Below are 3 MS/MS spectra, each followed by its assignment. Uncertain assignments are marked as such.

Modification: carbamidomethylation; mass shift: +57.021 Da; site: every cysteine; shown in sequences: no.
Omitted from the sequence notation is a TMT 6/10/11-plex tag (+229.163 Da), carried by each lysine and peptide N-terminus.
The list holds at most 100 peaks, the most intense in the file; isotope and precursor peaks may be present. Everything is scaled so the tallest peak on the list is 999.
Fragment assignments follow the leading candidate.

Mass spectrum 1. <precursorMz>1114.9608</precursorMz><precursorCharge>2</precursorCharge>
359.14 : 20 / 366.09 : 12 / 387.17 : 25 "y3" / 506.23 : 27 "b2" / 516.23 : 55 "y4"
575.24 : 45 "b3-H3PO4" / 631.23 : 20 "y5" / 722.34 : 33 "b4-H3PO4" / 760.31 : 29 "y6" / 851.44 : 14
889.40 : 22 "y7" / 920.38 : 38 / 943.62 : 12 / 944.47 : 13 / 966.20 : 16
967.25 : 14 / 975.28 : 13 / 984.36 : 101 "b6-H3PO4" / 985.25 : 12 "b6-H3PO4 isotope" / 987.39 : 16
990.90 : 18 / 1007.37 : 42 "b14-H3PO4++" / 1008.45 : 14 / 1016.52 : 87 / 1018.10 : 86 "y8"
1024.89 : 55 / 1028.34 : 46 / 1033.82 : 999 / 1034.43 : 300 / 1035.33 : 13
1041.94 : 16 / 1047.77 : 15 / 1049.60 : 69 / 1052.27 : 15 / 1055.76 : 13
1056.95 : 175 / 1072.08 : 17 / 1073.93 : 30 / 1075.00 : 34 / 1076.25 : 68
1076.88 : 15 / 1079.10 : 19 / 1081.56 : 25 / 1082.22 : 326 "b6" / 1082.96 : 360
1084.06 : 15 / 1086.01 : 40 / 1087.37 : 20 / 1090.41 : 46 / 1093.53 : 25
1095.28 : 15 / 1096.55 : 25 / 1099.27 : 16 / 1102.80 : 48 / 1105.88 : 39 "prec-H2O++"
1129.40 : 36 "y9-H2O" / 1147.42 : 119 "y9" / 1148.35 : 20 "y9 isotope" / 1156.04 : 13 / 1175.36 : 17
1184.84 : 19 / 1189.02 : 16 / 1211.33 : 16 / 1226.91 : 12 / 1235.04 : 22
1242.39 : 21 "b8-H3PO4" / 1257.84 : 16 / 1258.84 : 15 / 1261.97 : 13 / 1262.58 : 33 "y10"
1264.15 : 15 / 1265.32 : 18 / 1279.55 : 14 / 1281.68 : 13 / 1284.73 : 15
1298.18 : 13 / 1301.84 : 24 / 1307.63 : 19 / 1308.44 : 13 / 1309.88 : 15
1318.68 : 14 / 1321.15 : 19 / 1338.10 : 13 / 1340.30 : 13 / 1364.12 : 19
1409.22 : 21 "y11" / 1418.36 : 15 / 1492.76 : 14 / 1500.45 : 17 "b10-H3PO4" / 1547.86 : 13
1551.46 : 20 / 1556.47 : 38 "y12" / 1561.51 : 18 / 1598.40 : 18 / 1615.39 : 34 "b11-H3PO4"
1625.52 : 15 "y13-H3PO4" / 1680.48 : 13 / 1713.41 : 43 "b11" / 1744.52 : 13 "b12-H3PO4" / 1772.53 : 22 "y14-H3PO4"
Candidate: EFS[Phospho]FM[Oxidation]DEEEEDEIRV
Estimated probability: 99%
Chemical formula: C89[13C]4H139N19[15N]O39PS
Calculated mass: 2227.9071 Da
Matched intensity: 28%
Organism: Homo sapiens
Residues whose order the peaks leave open: E1-F2, I13-V15

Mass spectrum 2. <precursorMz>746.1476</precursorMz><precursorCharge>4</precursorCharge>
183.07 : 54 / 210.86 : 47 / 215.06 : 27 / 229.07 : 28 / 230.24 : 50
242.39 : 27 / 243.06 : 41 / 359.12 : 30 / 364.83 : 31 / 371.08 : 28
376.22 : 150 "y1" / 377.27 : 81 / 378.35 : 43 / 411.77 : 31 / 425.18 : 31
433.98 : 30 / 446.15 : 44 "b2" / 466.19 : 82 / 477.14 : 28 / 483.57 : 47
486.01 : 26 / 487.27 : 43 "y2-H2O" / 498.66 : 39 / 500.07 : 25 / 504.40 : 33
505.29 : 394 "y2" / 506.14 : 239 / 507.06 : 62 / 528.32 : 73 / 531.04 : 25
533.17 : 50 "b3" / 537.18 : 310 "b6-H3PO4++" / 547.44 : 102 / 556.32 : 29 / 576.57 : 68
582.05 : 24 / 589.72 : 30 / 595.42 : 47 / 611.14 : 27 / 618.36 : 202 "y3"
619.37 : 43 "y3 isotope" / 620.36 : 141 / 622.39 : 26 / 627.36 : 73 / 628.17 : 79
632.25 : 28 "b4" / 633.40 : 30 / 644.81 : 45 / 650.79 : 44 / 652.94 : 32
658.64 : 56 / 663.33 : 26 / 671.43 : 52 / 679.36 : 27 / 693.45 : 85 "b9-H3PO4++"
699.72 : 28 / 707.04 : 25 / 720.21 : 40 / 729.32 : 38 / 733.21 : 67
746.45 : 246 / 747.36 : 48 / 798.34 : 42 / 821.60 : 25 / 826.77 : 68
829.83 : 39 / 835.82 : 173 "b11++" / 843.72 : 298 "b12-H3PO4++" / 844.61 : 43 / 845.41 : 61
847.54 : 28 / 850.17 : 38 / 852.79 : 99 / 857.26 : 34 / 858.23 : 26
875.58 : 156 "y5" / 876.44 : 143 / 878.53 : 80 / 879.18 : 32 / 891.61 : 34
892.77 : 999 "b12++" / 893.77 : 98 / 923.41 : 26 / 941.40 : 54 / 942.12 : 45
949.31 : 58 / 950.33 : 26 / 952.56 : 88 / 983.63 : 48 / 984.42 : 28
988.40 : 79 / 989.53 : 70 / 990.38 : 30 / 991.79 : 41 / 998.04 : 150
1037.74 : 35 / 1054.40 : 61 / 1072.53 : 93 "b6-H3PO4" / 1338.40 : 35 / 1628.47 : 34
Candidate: TDSVKT[Phospho]PESEGNPLLEQLEK
Estimated probability: 65%
Next best: TDSVKTPES[Phospho]EGNPLLEQLEK, 35%
The fragments leave the site open.
Organism: Homo sapiens

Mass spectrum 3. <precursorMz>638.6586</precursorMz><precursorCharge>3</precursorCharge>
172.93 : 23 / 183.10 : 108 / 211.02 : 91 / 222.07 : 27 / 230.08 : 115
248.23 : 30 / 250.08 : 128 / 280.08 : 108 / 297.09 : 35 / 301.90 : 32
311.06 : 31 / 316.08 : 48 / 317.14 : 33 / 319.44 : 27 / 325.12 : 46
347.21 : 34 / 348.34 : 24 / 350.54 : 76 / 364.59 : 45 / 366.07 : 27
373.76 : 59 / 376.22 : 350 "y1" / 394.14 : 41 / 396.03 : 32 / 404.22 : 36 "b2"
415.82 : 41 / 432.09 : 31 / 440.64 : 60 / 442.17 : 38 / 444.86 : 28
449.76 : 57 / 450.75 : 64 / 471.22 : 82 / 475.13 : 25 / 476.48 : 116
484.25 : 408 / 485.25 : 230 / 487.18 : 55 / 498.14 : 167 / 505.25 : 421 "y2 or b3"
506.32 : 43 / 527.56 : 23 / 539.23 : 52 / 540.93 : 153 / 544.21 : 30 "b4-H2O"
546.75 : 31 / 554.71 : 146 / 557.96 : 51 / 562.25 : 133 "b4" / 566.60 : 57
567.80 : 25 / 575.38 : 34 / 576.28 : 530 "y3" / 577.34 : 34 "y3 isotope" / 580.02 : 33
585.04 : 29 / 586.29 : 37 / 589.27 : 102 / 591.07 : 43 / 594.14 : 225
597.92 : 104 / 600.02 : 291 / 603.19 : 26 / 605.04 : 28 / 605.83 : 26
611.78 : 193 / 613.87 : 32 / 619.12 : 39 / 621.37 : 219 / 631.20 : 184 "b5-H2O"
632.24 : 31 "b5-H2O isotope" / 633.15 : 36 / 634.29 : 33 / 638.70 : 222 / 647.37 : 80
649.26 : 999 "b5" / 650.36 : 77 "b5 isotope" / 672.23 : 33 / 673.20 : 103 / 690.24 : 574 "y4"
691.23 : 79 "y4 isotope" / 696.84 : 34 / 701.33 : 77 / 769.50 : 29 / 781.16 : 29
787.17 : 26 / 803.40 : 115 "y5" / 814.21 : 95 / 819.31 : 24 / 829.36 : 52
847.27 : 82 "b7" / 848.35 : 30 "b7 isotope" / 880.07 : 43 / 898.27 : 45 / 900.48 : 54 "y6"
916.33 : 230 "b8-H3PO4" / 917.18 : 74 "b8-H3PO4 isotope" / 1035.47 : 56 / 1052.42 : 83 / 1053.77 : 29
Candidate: SSTGSPTS[Phospho]PLNAEK
Estimated probability: 98%
Chemical formula: C72[13C]8H135N18[15N]2O31P
Calculated mass: 1912.9549 Da
Matched intensity: 41%
Organism: Homo sapiens
Residues whose order the peaks leave open: S1-S2, T3-G4, P6-T7, A12-E13

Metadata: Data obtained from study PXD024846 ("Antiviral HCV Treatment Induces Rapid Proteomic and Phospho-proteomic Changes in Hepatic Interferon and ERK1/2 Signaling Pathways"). Species of origin: Homo sapiens. The study asks how the liver proteome and phosphoproteome change when chronic hepatitis C is treated with direct-acting antivirals. Paired liver biopsies from 8 patients, taken before and immediately after treatment, were TMT-labelled and analysed for global proteins and phosphopeptides. Measured on Orbitrap Fusion. Expect fragment mass errors of up to 0.5 m/z.